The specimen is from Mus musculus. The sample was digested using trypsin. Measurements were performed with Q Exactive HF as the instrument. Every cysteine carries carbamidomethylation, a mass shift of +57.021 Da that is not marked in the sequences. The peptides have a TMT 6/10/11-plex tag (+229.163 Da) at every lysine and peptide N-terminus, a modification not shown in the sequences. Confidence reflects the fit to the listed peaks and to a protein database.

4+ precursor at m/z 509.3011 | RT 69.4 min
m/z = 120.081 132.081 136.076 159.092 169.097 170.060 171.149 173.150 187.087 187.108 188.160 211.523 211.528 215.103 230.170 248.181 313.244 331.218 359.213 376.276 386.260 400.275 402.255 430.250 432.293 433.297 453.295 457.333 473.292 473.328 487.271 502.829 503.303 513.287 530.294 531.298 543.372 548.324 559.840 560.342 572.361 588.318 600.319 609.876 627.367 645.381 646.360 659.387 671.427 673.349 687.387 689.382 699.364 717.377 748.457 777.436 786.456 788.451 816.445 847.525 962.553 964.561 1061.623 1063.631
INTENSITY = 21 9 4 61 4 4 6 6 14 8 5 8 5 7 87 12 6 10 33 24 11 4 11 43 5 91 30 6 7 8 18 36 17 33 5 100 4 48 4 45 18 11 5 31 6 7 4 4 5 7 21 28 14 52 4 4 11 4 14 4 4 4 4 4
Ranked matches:
1) EATWVVDVKN[+0.9840]GK, 0.99
Modified residues: deamidation on N10
Matched intensity: 78%
Cleavages seen: 11 of 11
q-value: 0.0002
Protein: Sterol carrier protein 2 (Scp2, P32020)
Location: 471-482
Species: Mus musculus
Observed mass: 2033.175 Da
Residues whose order the peaks leave open: none
Marked peaks:
* 159.092 = immonium W
* 187.108 = VD-CO internal
* 215.103 = VD internal
* 230.170 = intact tag
* 331.218 = a(1)
* 359.213 = b(1)
* 376.276 = y(1)
* 402.255 = a(2)
* 430.250 = b(2)
* 433.297 = y(2)
* 453.295 = y(4)++
* 457.333 = VK internal
* 473.292 = KN[+0.9840] internal
* 502.829 = y(5)++
* 503.303 = a(3)
* 513.287 = b(3)-H2O
* 531.298 = b(3)
* 548.324 = y(3)
* 560.342 = y(6)++
* 572.361 = DVK internal
* 609.876 = y(7)++
* 671.427 = VDVK internal
* 687.387 = DVKN[+0.9840] internal
* 689.382 = a(4)
* 699.364 = b(4)-H2O
* 717.377 = b(4)
* 788.451 = a(5)
* 816.445 = b(5)